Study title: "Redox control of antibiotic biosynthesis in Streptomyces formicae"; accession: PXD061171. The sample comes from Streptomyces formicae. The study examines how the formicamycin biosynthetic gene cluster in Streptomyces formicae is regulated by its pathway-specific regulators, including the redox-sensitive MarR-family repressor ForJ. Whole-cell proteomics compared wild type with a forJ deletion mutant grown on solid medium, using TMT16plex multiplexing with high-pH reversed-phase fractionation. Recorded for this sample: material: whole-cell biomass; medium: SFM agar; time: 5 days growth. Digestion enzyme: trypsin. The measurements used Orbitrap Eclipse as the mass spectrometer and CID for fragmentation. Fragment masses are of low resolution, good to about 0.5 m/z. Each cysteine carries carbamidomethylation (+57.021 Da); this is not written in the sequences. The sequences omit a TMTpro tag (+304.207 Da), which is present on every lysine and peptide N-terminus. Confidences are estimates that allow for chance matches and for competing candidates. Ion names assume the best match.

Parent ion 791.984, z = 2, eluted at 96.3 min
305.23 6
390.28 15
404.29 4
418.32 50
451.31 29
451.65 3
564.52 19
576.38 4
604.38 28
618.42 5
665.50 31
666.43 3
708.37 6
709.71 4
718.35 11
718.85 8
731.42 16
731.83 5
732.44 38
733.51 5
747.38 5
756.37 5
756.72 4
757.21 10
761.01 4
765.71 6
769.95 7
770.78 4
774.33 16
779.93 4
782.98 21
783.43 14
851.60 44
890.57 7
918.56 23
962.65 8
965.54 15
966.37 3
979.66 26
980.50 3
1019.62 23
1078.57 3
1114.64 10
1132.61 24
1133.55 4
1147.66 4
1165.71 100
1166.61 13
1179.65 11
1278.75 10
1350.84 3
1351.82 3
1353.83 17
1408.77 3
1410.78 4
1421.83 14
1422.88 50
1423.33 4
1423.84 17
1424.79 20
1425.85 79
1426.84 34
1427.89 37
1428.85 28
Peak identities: 451.31 y1, 564.52 y2, 665.50 y3, 851.60 y4, 979.66 y5, 1165.71 y6, 418.32 b1, 604.38 b2, 732.44 b3, 918.56 b4, 1019.62 b5, 1132.61 b6, 962.65 y5-NH3, 1147.66 y6-H2O, 1114.64 b6-H2O, 390.28 a1, 576.38 a2, 890.57 a4, 782.98 precursor-H2O 2+, 666.43 y3 13C, 733.51 b3 13C, 980.50 y5 13C, 1133.55 b6 13C, 1166.61 y6 13C
Interpretation: IWQWTLK (0.99)
Theoretical neutral mass: 1581.9528 Da
Share of listed intensity explained: 52%
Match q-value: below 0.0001
Residues whose order the peaks leave open: none